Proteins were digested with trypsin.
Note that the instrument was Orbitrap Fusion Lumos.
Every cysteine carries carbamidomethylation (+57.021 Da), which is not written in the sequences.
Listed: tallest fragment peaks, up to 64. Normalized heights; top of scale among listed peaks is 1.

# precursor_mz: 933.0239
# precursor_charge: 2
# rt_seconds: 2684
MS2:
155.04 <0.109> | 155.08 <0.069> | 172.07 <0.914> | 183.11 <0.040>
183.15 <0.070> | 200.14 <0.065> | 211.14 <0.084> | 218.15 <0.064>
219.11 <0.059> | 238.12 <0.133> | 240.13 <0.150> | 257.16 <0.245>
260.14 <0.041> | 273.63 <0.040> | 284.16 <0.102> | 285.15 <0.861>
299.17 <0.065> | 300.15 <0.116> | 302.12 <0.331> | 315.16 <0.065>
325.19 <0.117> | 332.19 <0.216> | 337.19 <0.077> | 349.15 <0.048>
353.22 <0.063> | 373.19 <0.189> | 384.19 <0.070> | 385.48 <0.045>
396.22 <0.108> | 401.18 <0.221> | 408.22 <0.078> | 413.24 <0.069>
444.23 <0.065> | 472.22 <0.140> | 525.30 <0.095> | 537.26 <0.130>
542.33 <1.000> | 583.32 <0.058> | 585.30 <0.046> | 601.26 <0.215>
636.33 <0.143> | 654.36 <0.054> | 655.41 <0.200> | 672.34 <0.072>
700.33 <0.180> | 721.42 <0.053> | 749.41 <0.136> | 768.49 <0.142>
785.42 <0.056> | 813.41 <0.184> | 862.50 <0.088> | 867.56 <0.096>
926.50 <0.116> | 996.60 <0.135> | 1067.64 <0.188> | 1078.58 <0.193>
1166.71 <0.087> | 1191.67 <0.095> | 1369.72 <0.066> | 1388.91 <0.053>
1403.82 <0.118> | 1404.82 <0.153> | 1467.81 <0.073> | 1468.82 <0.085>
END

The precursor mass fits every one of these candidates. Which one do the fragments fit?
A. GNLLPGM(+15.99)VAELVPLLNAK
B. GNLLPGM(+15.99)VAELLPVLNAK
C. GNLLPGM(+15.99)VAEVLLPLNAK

C, namely GNLLPGM(+15.99)VAEVLLPLNAK. Series b and y, matched ions: 10 for A, 9 for B and 12 for C.

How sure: almost certain, 99%
What each peak is: 155.04 b2-17, 155.08 internal PG, 172.07 b2, 183.15 internal LP-28, 200.14 y2-18, 211.14 internal LP, 218.15 y2, 257.16 a3, 285.15 b3, 299.17 internal LNA, 300.15 internal VAE, 302.12 internal PGM(+15.99), 315.16 y3-17, 325.19 internal PLN, 332.19 y3, 396.22 internal PLNA, 401.18 internal PGM(+15.99)V, 413.24 internal AEVL, 472.22 internal PGM(+15.99)VA, 525.30 y5-17, 542.33 y5, 601.26 internal PGM(+15.99)VAE, 655.41 y6, 768.49 y7, 867.56 y8, 996.60 y9, 1067.64 y10, 1166.71 y11, 1403.82 y14-64, 1404.82 y14-64 isotope, 1467.81 y14, 1468.82 y14 isotope